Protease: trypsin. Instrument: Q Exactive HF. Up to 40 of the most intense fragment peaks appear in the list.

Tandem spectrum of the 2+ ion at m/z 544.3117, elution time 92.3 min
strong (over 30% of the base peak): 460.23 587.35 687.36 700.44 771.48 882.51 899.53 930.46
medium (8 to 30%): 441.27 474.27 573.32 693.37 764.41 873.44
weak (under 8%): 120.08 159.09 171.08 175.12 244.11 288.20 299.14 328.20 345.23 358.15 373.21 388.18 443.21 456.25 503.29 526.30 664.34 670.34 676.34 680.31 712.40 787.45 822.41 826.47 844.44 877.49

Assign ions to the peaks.
171.08,b2-18
175.12,y1
299.14,b3-18
328.20,y3-17
345.23,y3
388.18,b4
441.27,y8-18^2
474.27,y4
587.35,y5
700.44,y6
771.48,y7
882.51,y8-17
899.53,y8

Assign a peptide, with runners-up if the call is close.
STQALLELGR (99%)

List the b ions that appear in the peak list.
b4.

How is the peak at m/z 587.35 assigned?
m/z 587.35 corresponds to y5, i.e. the last 5 residues (LELGR), charge 1+.

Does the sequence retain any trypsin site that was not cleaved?
There are none.